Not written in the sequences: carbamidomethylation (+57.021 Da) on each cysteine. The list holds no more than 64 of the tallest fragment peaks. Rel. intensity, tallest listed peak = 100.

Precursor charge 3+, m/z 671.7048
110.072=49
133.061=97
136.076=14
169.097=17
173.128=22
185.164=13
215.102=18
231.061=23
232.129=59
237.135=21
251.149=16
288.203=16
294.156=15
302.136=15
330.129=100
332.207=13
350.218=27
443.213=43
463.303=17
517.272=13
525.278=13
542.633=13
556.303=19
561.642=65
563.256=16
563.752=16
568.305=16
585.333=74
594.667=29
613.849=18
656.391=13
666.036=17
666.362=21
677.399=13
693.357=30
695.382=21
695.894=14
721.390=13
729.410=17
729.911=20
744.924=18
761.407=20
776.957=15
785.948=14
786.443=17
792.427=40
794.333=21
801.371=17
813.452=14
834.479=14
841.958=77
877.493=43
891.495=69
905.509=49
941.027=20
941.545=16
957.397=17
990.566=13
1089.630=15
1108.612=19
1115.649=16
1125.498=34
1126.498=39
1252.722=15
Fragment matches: [(110.072, "H immonium"), (133.061, "y1"), (215.102, "y2-17"), (231.061, "b2"), (232.129, "y2"), (237.135, "int HV"), (251.149, "int LH"), (294.156, "int VHG"), (302.136, "a3"), (330.129, "b3"), (350.218, "int LHV"), (443.213, "b4"), (463.303, "int VILH"), (525.278, "y5"), (556.303, "b5"), (666.036, "prec-17(3+)"), (693.357, "b6"), (695.382, "b12(2+)"), (721.390, "int PLHHVH"), (729.410, "y13(2+)"), (729.911, "y13(2+) isotope"), (744.924, "b13(2+)"), (761.407, "y7"), (785.948, "y14(2+)"), (786.443, "y14(2+) isotope"), (792.427, "b7"), (813.452, "b14(2+)"), (841.958, "b15(2+)"), (891.495, "b16(2+)"), (905.509, "b8"), (941.027, "b17(2+)"), (1108.612, "y10"), (1115.649, "b10"), (1252.722, "b11")]
Best hit: DDVILHVLPLHHVHGVVN (99%)
Modified residues: none
Molecular formula: C92H145N27O24
Calculated mass: 2012.0956 Da
Mass error: -1.5 ppm
Share of listed intensity explained: 61%
Cleavages seen: 15 of 17
Observed mass: 2012.093 Da

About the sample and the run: Sample source (organism): Homo sapiens. The technique used to fragment the peptides was HCD.